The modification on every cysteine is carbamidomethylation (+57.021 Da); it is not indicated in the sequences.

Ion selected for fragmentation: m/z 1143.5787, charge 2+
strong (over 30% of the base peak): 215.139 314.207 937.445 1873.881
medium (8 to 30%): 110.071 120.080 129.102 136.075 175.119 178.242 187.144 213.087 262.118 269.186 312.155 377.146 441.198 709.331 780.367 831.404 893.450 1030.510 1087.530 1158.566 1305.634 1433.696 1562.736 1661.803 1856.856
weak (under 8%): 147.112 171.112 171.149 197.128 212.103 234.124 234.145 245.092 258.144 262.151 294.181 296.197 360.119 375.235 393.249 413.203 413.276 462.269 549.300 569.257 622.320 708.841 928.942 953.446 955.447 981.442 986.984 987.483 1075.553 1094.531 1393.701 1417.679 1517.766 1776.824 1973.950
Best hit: TLVVPDVEQFAGHIACSSLSR
Estimated probability: 99%
Mods: only the fixed ones
Formula: C99H160N28O32S
Monoisotopic mass: 2285.1474 Da
Mass error: -2.0 ppm
Backbone bonds with an ion: 19 of 20
Assignments:
y1: 175.119
y2: 262.151
y3: 375.235
y4: 462.269
y5: 549.300
y6: 709.331
y7: 780.367
y8: 893.450
y9: 1030.510
y10: 1087.530
y11: 1158.566
y12: 1305.634
y13: 1433.696
y14: 1562.736
y15: 1661.803
y15^2+: 831.404
y16: 1776.824
y17: 1873.881
y17^2+: 937.445
y18^2+: 986.984
b2: 215.139
b3: 314.207
b4: 413.276
b13: 1393.701
y13-NH3^2+: 708.841
y17-NH3: 1856.856
b2-H2O: 197.128
b3-H2O: 296.197
a2: 187.144
int(PD): 213.087
int(VPD): 312.155
int(PDVE): 441.198
int(PDVEQ): 569.257
imm H: 110.071
imm F: 120.080
y18^2+ 13C: 987.483

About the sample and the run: The sample was sourced from Prevotella intermedia ATCC 25611 = DSM 20706. Proteins were cut into peptides with trypsin. MS instrument: Orbitrap Fusion Lumos.